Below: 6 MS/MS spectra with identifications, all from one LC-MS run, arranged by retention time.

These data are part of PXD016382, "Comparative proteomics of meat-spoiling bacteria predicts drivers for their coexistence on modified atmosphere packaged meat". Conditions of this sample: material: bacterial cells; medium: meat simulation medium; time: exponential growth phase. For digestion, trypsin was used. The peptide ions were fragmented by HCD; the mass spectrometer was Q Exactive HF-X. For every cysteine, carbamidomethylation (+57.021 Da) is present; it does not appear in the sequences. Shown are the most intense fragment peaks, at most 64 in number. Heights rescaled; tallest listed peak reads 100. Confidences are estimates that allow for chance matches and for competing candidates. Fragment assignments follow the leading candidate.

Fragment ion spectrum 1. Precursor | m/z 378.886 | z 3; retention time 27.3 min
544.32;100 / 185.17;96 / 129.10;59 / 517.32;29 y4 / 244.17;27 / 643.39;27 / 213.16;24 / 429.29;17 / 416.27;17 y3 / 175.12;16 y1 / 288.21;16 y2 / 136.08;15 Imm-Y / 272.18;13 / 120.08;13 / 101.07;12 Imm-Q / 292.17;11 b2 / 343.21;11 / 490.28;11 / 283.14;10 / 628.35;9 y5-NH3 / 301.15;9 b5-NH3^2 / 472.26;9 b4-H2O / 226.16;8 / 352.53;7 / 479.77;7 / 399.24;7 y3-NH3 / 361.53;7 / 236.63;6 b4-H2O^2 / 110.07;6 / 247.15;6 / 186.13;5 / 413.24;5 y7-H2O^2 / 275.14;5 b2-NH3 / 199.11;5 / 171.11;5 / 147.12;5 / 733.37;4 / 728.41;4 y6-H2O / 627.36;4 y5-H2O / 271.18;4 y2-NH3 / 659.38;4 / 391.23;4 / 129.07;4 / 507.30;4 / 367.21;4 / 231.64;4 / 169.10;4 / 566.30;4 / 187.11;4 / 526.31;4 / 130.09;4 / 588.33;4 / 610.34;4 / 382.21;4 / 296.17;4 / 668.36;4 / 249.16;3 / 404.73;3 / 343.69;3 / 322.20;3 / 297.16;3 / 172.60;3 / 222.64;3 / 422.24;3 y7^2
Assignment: KYPTQTQLR (99%)
Elemental formula: C50H83N15O15
Matched intensity: 25%
Organism: Carnobacterium maltaromaticum

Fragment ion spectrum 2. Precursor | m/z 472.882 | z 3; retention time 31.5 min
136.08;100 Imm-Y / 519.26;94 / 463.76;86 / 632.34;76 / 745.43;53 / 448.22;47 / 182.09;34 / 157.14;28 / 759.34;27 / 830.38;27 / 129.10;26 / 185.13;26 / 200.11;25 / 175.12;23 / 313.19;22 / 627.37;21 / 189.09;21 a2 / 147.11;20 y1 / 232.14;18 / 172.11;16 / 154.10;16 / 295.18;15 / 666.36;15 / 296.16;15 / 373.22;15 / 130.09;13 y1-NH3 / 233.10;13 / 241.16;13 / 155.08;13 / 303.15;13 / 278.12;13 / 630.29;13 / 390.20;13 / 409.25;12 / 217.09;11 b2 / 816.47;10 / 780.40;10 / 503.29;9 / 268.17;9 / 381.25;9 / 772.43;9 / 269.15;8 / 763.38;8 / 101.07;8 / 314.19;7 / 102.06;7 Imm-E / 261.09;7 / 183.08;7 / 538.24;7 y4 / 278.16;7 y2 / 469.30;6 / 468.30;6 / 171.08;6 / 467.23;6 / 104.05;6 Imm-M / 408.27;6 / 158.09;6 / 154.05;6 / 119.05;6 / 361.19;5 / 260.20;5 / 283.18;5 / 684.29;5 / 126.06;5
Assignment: SENKEYQEMMK (90%)
Elemental formula: C58H93N15O22S2
Matched intensity: 16%
Organism: Carnobacterium maltaromaticum

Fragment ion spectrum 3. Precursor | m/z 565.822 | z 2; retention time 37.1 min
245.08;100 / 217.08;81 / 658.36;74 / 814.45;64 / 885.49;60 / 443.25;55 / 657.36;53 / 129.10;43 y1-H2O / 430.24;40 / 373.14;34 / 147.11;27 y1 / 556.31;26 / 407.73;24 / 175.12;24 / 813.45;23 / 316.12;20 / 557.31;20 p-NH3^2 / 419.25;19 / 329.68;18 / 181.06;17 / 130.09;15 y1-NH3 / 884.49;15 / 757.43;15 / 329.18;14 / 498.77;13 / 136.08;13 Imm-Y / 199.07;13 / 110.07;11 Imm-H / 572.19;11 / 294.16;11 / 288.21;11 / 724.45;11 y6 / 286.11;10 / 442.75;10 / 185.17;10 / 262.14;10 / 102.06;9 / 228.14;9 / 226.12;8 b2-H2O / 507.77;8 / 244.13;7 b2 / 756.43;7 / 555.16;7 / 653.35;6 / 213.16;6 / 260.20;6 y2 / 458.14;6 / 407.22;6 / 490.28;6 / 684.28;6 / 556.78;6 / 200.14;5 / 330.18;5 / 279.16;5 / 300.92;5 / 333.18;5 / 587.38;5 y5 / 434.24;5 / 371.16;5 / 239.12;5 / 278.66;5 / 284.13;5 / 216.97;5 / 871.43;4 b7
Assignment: DKYHIDVLK (90%)
Elemental formula: C52H83N13O15
Matched intensity: 15%
Organism: Carnobacterium maltaromaticum
Another precursor seems to contribute: DEAGVTHMLR/2 at m/z 564.79, with 175.12 y1, 245.08 b2, 288.21 y2, 316.12 b3, 373.14 b4, 419.25 y3, 556.31 y4, 756.43 y6, 813.45 y7, 884.49 y8

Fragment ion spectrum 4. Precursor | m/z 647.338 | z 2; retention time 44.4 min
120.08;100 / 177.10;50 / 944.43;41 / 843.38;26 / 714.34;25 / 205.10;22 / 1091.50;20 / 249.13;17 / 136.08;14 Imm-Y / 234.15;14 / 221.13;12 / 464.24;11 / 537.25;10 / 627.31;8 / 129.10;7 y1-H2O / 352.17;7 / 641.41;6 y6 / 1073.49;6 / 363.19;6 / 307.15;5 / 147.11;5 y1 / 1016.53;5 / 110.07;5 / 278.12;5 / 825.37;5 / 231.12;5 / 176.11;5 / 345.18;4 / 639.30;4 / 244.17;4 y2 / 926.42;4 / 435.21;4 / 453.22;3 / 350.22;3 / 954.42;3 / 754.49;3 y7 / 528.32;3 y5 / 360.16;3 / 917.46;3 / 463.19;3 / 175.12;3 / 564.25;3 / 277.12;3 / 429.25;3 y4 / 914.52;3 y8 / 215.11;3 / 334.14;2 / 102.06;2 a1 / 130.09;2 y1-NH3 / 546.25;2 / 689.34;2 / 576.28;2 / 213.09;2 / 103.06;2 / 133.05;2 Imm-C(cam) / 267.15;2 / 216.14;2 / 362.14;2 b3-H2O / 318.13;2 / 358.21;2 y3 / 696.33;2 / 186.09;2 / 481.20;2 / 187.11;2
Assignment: ESYCILVANPK (90%)
Elemental formula: C57H92N14O18S
Matched intensity: 11%
Another precursor seems to contribute: GFFTESYTESK/2 at m/z 648.30, with 205.10 b2, 234.15 y2, 352.17 b3, 363.19 y3, 453.22 b4, 464.24 y4, 627.31 y5, 714.34 y6, 843.38 y7, 944.43 y8, 1091.50 y9

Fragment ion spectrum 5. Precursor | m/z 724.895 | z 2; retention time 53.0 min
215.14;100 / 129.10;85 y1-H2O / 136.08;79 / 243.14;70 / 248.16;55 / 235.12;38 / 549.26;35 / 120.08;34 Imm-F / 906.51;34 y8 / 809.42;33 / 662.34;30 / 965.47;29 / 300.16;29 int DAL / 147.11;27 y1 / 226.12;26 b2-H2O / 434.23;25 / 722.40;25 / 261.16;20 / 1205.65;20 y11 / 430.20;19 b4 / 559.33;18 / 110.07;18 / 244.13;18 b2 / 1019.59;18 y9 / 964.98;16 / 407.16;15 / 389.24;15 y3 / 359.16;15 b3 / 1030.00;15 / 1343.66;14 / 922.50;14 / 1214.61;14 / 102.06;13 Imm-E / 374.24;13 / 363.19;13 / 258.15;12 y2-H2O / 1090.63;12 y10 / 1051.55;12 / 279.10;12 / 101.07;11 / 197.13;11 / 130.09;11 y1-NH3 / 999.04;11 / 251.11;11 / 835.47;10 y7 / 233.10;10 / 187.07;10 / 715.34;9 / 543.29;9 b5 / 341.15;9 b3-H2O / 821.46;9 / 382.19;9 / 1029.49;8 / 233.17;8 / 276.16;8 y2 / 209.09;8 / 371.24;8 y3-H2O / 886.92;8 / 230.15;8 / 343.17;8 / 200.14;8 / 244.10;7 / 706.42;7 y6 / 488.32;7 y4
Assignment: DKDALAEFAVLEK (99%)
Elemental formula: C65H105N15O22
Matched intensity: 34%
Organism: Carnobacterium maltaromaticum
Another precursor seems to contribute: YDQIPHFPVSTVEGHAGQLVYGQLGGK/4 at m/z 725.13, with 261.16 y3, 279.10 b2, 374.24 y4, 407.16 b3, 722.40 y7, 821.46 y8

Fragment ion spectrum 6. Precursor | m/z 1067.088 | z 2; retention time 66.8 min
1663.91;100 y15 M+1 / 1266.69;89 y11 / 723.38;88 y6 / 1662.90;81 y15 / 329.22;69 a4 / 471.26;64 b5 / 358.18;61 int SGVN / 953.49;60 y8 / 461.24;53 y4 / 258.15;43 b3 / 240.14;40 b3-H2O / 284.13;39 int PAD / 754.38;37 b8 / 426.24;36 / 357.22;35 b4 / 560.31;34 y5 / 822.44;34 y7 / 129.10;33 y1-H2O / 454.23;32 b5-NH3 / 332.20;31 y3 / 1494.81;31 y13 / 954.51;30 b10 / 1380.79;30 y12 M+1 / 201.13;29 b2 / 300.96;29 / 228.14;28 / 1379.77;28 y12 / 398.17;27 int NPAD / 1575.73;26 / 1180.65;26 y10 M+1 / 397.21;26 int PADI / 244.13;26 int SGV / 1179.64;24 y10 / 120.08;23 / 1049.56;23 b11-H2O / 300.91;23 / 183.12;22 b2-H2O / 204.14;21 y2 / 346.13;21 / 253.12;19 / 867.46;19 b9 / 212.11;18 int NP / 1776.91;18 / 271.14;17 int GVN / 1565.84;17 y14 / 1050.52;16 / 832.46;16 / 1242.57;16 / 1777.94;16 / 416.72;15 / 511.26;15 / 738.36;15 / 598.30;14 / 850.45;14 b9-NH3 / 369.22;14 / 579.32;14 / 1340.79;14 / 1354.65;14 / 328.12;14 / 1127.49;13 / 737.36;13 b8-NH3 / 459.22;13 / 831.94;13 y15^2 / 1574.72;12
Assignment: ISGVNPADISILMVYVEQGK (90%)
Elemental formula: C95H157N23O30S
Matched intensity: 76%
Organism: Carnobacterium maltaromaticum